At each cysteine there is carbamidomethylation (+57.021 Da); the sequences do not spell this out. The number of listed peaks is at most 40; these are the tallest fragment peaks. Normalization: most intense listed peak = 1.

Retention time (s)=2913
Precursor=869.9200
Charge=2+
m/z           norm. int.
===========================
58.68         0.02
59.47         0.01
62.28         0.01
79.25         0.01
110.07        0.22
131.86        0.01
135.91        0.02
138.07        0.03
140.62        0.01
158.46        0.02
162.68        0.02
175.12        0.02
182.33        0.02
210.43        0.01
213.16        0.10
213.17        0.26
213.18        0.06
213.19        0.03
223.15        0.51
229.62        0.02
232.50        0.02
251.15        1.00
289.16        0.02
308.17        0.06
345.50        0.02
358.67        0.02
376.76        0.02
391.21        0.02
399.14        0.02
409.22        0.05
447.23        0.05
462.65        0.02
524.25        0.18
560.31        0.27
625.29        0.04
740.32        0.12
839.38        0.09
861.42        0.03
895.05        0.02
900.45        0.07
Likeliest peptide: HIGTDTDVPAGDIGTGGR (secure, 99%)
Mods: none | Elemental formula: C71H115N23O28 | Theoretical neutral mass: 1737.8282 Da | Mass error: -1.6 ppm | Matched intensity: 77% | Cleavages seen: 11 of 17 | Taxon: Cryptococcus neoformans | Observed mass: 1737.825 Da | Order taken from the database: H1-I2, P9-D12, G14-T15
Fragment assignments: y1 (175.12), y3 (289.16), y5 (447.23), y6 (560.31), y10 (900.45), b2 (251.15), b3 (308.17), b4 (409.22), b5 (524.25), b6 (625.29), b7 (740.32), b8 (839.38), b4-H2O (391.21), a2 (223.15), H immonium (110.07)

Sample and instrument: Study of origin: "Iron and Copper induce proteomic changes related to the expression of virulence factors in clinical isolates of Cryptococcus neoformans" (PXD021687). Taxonomy: Cryptococcus neoformans VNI. Sample details: strain: clinical isolate 2807 (VNI); material: cytoplasmic protein extract of yeast cells; medium: minimal medium. Enzyme used for proteolysis: trypsin. Instrument of acquisition: Q Exactive HF.